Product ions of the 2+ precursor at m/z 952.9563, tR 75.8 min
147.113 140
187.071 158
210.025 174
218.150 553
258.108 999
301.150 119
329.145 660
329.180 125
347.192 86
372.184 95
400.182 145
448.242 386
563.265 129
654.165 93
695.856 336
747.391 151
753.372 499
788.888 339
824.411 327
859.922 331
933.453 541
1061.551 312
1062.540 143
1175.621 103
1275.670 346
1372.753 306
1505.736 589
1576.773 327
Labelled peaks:
| m/z | ion |
|---|---|
| 147.113 | y(1) |
| 187.071 | b(2) |
| 218.150 | y(2) |
| 258.108 | b(3) |
| 301.150 | a(4) |
| 329.145 | b(4) |
| 329.180 | y(3)-18 |
| 347.192 | y(3) |
| 400.182 | b(5) |
| 448.242 | y(4) |
| 563.265 | y(5) |
| 695.856 | y(13)^2+ |
| 747.391 | y(7) |
| 753.372 | y(14)^2+ |
| 788.888 | y(15)^2+ |
| 824.411 | y(16)^2+ |
| 859.922 | y(17)^2+ |
| 933.453 | y(9) |
| 1061.551 | y(10) |
| 1275.670 | y(12) |
| 1505.736 | y(14) |
| 1576.773 | y(15) |
Candidate: ADAAAN[Deamidated]DTLKADLADTEAK
Probability: 98%
PTMs: deamidation on N6
Calculated monoisotopic mass: 1903.9011 Da
Matched intensity: 89%
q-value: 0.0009
From protein: Insulin-cleaving metalloproteinase outer membrane protein (icmP, Q9HW32)
Order taken from the database: A1-D2, T8-L9, A11-D12, L13-A14

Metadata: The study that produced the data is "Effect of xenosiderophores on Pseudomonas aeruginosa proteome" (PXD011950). Source organism: Pseudomonas aeruginosa PAO1. Sample details: strain: PAO1; material: cell lysate; medium: iron-starvation medium. The sample was digested using trypsin. The instrument was Q Exactive.